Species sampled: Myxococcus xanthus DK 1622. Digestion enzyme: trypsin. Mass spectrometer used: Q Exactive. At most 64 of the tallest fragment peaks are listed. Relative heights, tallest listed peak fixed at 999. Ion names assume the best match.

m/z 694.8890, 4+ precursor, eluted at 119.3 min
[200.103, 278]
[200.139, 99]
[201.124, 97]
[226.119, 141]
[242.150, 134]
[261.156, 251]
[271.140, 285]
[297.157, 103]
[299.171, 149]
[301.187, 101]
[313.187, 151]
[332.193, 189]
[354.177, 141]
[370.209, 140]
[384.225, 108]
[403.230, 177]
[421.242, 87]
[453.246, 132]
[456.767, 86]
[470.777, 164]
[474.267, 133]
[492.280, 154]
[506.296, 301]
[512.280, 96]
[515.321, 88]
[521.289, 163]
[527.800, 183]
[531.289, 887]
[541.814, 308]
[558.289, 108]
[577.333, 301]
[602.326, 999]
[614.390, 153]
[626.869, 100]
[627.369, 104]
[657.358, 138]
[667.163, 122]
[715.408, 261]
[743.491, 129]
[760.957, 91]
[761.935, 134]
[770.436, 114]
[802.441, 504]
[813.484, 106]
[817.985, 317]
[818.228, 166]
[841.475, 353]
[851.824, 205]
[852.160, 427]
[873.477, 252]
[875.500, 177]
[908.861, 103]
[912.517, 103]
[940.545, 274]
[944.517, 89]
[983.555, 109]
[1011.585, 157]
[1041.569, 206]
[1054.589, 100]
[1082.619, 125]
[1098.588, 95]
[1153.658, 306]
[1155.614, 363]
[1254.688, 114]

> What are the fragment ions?
m/z 261.16: y2
m/z 332.19: y3
m/z 403.23: y4
m/z 474.27: y5
m/z 531.29: y6
m/z 602.33: y7
m/z 715.41: y8
m/z 802.44: y9
m/z 873.48: y10
m/z 944.52: y11
m/z 1041.57: y12
m/z 521.29: y12++
m/z 1098.59: y13
m/z 1155.61: y14
m/z 1254.69: y15
m/z 558.29: b5
m/z 657.36: b6
m/z 770.44: b7
m/z 841.48: b8
m/z 421.24: b8++
m/z 940.55: b9
m/z 470.78: b9++
m/z 1011.59: b10
m/z 506.30: b10++
m/z 1082.62: b11
m/z 541.81: b11++
m/z 1153.66: b12
m/z 577.33: b12++
m/z 626.87: b13++
m/z 761.94: b16++
m/z 512.28: y12-H2O++
m/z 813.48: a8
m/z 200.10: AQ internal
m/z 201.12: SL internal
m/z 226.12: GPA internal
m/z 242.15: AVA internal
m/z 271.14: AQA internal
m/z 297.16: GPAA internal
m/z 299.17: VAQ internal
m/z 313.19: AVAA internal
m/z 370.21: AVAQ internal
m/z 627.37: b13++ iso1

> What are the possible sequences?
VKSQDVLAVAAAVAQAVGGPAASLAGAAANK
Conf.: 99%

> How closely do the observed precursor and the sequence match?
Compared with the calculated m/z (694.8883), the error amounts to +0.9 ppm.

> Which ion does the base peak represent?
The signal at m/z 602.326 is annotated y7: the last 7 residues (AGAAANK), charge 1+.

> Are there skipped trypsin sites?
The sequence shows 1: after K2.

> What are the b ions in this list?
b5, b6, b7, b8, b9, b10, b11, b12, b13 and b16.